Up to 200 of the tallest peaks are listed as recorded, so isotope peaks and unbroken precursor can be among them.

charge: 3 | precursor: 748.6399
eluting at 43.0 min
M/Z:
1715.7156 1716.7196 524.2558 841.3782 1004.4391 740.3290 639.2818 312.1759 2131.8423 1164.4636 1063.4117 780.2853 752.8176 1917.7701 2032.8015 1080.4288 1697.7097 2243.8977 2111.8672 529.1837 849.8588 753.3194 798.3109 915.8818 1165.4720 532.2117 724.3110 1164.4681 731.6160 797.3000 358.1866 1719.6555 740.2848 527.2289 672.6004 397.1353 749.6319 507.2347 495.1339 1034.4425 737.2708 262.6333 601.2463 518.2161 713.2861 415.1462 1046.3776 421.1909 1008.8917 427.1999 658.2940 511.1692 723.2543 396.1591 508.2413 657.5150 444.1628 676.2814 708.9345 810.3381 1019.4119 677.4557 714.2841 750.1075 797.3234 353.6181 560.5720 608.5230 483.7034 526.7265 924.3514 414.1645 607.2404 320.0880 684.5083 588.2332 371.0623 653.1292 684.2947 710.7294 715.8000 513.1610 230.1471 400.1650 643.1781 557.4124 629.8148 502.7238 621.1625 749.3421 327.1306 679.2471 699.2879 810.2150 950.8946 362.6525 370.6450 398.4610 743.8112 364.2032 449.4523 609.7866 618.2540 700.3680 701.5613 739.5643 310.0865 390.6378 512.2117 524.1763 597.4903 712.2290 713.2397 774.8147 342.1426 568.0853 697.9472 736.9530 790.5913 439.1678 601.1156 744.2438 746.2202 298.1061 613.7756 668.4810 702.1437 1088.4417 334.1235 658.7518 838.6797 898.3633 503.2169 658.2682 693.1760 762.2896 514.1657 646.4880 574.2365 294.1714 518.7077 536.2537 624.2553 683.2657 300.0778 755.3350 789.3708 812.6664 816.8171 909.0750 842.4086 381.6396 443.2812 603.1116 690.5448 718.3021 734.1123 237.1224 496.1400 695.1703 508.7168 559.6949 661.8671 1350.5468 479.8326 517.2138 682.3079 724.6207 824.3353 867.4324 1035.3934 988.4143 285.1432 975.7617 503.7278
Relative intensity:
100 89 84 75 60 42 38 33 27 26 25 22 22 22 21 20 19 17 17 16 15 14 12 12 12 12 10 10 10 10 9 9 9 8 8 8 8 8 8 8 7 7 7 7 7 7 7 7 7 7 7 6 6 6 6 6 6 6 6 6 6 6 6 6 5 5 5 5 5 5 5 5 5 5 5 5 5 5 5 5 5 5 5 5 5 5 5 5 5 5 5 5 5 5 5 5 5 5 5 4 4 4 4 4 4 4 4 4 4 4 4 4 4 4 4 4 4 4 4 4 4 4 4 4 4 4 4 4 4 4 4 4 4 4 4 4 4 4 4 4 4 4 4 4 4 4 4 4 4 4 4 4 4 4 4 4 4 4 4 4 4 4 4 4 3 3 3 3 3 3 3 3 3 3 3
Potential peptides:
- NPDSDPNGPWC(cam)YTTDPDHR 99%
Modified residues: carbamidomethylation on C11; Share of listed intensity explained: 56%; Backbone bonds with an ion: 16 of 18; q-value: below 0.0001; Measured neutral mass: 2242.898 Da
Identified fragments:
262.6333 → y4++
312.1759 → y2
327.1306 → b3
397.1353 → b4-NH3
414.1645 → b4
415.1462 → internal PDSD
421.1909 → y7++
427.1999 → y3
502.7238 → y8++
507.2347 → y4-NH3
511.1692 → b5-H2O
524.2558 → y4
529.1837 → b5
639.2818 → y5
715.8000 → y11-NH3++
723.2543 → b7-NH3
724.3110 → y11++
740.2848 → b7
740.3290 → y6
743.8112 → y12-H2O++
752.8176 → y12++
753.3194 → y12++ M+1
780.2853 → b8-NH3
797.3000 → b8
841.3782 → y7
849.8588 → y14-NH3++
915.8818 → y15++
1004.4391 → y8
1035.3934 → b18++
1063.4117 → b10-NH3
1080.4288 → b10
1164.4681 → y9
1165.4720 → y9 M+1
1350.5468 → y10
1697.7097 → y14-H2O
1715.7156 → y14
1716.7196 → y14 M+1
1917.7701 → y16
2032.8015 → y17
2111.8672 → y18-H2O
2243.8977 → prec

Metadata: The protein sample was treated with trypsin for digestion. The peptides were measured on timsTOF Pro.